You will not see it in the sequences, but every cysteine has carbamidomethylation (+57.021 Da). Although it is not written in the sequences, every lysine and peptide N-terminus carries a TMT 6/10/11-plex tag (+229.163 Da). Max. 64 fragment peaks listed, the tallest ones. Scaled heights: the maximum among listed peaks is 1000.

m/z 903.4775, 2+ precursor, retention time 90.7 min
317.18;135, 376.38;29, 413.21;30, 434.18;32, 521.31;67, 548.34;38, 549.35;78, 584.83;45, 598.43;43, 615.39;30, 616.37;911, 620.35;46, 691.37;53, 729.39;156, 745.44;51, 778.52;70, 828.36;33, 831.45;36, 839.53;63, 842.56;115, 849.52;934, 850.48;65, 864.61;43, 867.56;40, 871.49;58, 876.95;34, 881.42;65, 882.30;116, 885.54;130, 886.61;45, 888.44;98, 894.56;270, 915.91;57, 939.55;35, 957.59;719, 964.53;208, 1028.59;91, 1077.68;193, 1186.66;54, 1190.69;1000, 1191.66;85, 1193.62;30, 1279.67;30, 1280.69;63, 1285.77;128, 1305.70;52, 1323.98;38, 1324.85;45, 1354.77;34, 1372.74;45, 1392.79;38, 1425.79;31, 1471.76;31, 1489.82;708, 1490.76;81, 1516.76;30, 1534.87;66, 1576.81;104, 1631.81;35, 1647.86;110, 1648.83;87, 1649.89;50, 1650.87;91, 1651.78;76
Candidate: SPSDLLDASAVSATSR
Probability correct: 99%
Modifications: only the fixed ones
Theoretical neutral mass: 1804.9370 Da
Error: +1.9 ppm
Matched intensity: 78%
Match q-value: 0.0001
Taxon: Homo sapiens
Precursor neutral mass: 1804.940 Da
Order not fixed by the main ion series: A13-S15
Peak labels:
317.18;135 (b1), 376.38;29 (none), 413.21;30 (none), 434.18;32 (y4), 521.31;67 (y5), 548.34;38 (none), 549.35;78 (none), 584.83;45 (none), 598.43;43 (b4-18), 615.39;30 (none), 616.37;911 (b4), 620.35;46 (y6), 691.37;53 (y7), 729.39;156 (b5), 745.44;51 (y15^2), 778.52;70 (y8), 828.36;33 (none), 831.45;36 (y9-18), 839.53;63 (none), 842.56;115 (b6), 849.52;934 (y9), 850.48;65 (y9+i), 864.61;43 (none), 867.56;40 (none), 871.49;58 (none), 876.95;34 (none), 881.42;65 (none), 882.30;116 (none), 885.54;130 (none), 886.61;45 (none), 888.44;98 (none), 894.56;270 (precursor-18^2), 915.91;57 (none), 939.55;35 (b7-18), 957.59;719 (b7), 964.53;208 (y10), 1028.59;91 (b8), 1077.68;193 (y11), 1186.66;54 (b10), 1190.69;1000 (y12), 1191.66;85 (y12+i), 1193.62;30 (none), 1279.67;30 (none), 1280.69;63 (none), 1285.77;128 (b11), 1305.70;52 (y13), 1323.98;38 (none), 1324.85;45 (none), 1354.77;34 (b12-18), 1372.74;45 (b12), 1392.79;38 (y14), 1425.79;31 (b13-18), 1471.76;31 (y15-18), 1489.82;708 (y15), 1490.76;81 (y15+i), 1516.76;30 (none), 1534.87;66 (none), 1576.81;104 (none), 1631.81;35 (b15), 1647.86;110 (none), 1648.83;87 (none), 1649.89;50 (none), 1650.87;91 (none), 1651.78;76 (none)

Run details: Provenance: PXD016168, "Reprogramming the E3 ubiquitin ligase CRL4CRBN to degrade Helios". This one is from Homo sapiens. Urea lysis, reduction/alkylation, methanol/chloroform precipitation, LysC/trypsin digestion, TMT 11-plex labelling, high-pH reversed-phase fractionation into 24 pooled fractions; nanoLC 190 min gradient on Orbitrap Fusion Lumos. The protease here was trypsin. Data were collected with CID fragmentation on Orbitrap Fusion Lumos. Fragment masses are of low resolution, good to about 0.5 m/z.